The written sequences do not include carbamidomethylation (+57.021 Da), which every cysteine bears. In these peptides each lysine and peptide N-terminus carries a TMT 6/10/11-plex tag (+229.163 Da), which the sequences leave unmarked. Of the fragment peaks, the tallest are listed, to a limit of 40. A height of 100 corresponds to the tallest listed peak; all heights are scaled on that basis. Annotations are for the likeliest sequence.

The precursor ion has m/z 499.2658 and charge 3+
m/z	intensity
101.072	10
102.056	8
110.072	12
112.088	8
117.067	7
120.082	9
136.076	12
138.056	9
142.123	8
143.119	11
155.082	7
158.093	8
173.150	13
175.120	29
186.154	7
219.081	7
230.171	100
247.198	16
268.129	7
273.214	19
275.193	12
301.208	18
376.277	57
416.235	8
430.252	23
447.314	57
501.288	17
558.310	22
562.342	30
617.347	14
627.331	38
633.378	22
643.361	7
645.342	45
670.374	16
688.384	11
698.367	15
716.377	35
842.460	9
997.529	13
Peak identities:
  102.06 immonium E
  219.08 int(AM(ox))
  230.17 cleaved tag
  273.21 a1
  301.21 b1
  376.28 y1
  430.25 b2
  447.31 y2
  501.29 b3
  558.31 b4
  562.34 y3
  617.35 a5
  627.33 b5-H2O
  633.38 y4
  645.34 b5
  688.38 a6
  698.37 b6-H2O
  716.38 b6
Match: AEAGSAM(ox)ADAK
How sure: high
PTMs: oxidation on M7
Elemental formula: C56[13C]8H108N14[15N]2O22S
Theoretical neutral mass: 1494.7754 Da
Precursor mass error: +0.1 ppm
Bond coverage: 10 of 10
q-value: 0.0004
From protein: LIPOPROTEIN (H16_A3341, Q0K6G1)
Residues: 79-89
Species: Cupriavidus necator
Neutral mass: 1494.776 Da
Residues whose order the peaks leave open: none

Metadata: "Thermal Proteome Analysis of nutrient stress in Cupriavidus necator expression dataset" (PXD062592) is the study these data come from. The sample is from Cupriavidus necator H16. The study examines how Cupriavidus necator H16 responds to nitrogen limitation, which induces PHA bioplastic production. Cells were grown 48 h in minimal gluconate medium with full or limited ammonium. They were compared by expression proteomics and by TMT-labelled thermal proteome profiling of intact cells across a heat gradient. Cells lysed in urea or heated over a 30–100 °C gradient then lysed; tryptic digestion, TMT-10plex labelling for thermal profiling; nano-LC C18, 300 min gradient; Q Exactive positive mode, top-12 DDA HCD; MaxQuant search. Sample conditions: strain: H16; material: cells. enzyme=trypsin. Data were collected on Q Exactive. Note that fragments of known charge are reported as if singly charged.